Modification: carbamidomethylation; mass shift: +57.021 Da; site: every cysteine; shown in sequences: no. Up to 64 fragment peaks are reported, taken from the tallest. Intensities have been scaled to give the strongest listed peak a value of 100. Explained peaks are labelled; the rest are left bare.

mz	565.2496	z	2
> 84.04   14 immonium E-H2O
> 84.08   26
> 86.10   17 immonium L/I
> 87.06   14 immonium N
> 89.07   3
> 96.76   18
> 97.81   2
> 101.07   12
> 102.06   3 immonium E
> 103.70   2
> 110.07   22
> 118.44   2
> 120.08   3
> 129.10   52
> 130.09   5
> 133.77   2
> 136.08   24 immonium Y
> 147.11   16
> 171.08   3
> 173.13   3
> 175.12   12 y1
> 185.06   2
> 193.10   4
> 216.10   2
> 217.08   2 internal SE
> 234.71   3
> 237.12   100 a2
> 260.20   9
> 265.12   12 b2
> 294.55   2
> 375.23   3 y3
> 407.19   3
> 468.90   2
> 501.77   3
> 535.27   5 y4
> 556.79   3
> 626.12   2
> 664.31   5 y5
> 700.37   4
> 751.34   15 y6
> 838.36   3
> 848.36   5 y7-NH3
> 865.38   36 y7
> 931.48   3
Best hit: TYNSECSLR
Match confidence: high, 99%
Could also be: n/a
Modifications: only the fixed ones
Elemental formula: C45H72N14O18S
Mass error: -2.1 ppm
Backbone bonds with an ion: 6 of 8
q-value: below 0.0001
Protein: Kazal-like domain-containing protein (TRIADDRAFT_7530, B3RRQ2)
Location: 113-121
Precursor neutral mass: 1128.485 Da
Order not fixed by the main ion series: T1-Y2, S7-L8

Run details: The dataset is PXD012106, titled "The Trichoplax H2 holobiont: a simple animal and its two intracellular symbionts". The biological source of the sample is Trichoplax sp. H2. Conditions of this sample: material: whole animals. Digest: trypsin. Instrument: Q Exactive (fragmentation by HCD).